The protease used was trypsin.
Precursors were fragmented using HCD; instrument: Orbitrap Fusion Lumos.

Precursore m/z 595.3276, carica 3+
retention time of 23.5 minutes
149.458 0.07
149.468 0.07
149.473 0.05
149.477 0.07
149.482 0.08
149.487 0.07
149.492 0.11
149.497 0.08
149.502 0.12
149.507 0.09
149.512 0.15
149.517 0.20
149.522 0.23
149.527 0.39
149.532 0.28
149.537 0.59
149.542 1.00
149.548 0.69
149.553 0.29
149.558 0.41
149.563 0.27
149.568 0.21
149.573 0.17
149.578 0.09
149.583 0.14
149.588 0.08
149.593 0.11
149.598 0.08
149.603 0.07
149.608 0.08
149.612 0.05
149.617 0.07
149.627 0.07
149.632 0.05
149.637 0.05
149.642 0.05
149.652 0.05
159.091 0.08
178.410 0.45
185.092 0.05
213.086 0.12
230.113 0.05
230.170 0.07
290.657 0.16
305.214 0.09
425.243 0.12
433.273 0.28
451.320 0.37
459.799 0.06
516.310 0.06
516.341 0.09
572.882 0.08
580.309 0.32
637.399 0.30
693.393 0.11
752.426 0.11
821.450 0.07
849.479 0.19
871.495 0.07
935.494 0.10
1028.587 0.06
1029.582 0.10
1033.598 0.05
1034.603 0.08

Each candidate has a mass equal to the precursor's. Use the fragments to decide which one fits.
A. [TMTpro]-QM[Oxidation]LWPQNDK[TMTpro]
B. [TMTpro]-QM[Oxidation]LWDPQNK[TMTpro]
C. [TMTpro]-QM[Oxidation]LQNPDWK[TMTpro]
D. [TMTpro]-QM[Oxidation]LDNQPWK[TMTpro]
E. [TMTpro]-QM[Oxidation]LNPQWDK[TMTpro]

C: [TMTpro]-QM[Oxidation]LQNPDWK[TMTpro]. Matches (b and y ions) = 4 for A, 4 for B, 10 for C, 5 for D and 5 for E.

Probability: 99%
Assignments: Imm-W (159.091), tag ion (305.214), y4++ (425.243), b1 (433.273), y1 (451.320), b2-CH4SO (516.310), b2 (580.309), y2 (637.399), b3 (693.393), y3 (752.426), b4 (821.450), y4 (849.479), b5-CH4SO (871.495), b5 (935.494)